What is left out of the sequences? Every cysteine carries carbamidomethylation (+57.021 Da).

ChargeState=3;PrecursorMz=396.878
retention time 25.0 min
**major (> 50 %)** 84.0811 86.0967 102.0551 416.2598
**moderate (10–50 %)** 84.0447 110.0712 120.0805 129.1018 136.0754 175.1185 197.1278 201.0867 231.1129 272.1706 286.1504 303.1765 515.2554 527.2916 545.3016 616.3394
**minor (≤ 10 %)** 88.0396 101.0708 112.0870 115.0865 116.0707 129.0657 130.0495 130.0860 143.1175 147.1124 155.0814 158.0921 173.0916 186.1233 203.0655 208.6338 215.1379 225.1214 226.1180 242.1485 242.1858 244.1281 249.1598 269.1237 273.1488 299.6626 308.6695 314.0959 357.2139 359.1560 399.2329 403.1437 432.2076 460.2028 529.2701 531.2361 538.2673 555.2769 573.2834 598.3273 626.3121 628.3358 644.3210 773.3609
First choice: LKDSEAELQR - 90%
Modifications: none | Explained intensity: 70% | Bond coverage: 8 of 9 | Measured neutral mass: 1187.612 Da | Residues the ladder does not order: S4-E5
Fragment ions: 84.0447 (imm(E-H2O)); 84.0811 (imm(K-NH3)); 86.0967 (imm(L/I)); 88.0396 (imm(D)); 101.0708 (imm(Q)); 102.0551 (imm(E)); 112.0870 (imm(R-NH3)); 158.0921 (y1-NH3); 173.0916 (int EA-CO); 175.1185 (y1); 201.0867 (int EA); 203.0655 (int DS); 208.6338 (y3(2+)); 242.1485 (int LQ); 242.1858 (b2); 244.1281 (int KD); 286.1504 (y2-NH3); 303.1765 (y2); 308.6695 (y5(2+)); 357.2139 (b3); 399.2329 (y3-NH3); 403.1437 (int DSEA); 416.2598 (y3); 460.2028 (int KDSE); 527.2916 (y4-H2O); 529.2701 (y9-H2O(2+)); 538.2673 (y9(2+)); 545.3016 (y4); 555.2769 (b5-H2O); 573.2834 (b5); 598.3273 (y5-H2O); 616.3394 (y5); 626.3121 (b6-H2O); 644.3210 (b6); 773.3609 (b7)

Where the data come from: organism=Homo sapiens. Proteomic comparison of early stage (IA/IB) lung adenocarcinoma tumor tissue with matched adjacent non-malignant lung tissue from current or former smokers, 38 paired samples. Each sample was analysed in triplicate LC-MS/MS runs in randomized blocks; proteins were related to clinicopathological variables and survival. Frozen tissue, N-glycan release, ethanol protein precipitation; urea denaturation, DTT/IAA, Lys-C/trypsin digestion, C18 desalting; nanoAcquity UHPLC with Q Exactive Plus, data-dependent acquisition (top 15), label-free, technical triplicates. Fragmentation technique: HCD.